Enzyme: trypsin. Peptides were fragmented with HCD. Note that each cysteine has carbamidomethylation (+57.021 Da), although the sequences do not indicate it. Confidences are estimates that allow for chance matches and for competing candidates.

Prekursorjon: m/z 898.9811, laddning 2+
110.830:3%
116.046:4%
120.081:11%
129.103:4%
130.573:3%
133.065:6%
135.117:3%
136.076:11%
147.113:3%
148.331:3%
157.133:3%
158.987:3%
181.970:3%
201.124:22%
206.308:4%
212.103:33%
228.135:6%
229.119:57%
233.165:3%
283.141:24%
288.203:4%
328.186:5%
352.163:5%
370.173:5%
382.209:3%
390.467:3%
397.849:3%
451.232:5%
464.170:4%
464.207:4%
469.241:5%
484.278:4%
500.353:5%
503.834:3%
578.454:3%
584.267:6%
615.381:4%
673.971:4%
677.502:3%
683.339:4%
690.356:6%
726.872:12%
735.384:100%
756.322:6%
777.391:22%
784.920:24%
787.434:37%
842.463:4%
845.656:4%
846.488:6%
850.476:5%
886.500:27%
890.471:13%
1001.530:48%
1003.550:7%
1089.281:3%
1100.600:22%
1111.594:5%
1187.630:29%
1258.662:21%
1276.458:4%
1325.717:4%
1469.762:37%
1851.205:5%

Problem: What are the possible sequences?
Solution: VQ[Deamidated]VPNASVDVGDDVLLR
Confidence: 99%

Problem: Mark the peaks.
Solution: [(288.203, "y2 +LR"), (500.353, "y4 +VL"), (615.381, "y5 +D"), (787.434, "y7 +GD"), (886.500, "y8 +V"), (1001.530, "y9 +D"), (1100.600, "y10 +V"), (1187.630, "y11 +S"), (1258.662, "y12 +A"), (1469.762, "y14 +PN"), (735.384, "y14^2"), (784.920, "y15^2 +V"), (229.119, "b2 +VQ[Deamidated]"), (328.186, "b3 +V"), (726.872, "y14-17^2"), (201.124, "a2"), (890.471, "precursor-17^2"), (212.103, "internal-PN"), (283.141, "internal-PNA"), (370.173, "internal-PNAS"), (382.209, "internal-VPNA"), (469.241, "internal-PNASV"), (584.267, "internal-PNASVD")]

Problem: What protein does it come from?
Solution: High affinity nerve growth factor receptor (NTRK1, P04629), residues 198 to 214.

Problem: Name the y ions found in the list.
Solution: y2, y4, y5, y7, y8, y9, y10, y11, y12, y14 and y15.

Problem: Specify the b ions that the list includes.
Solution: b2 and b3.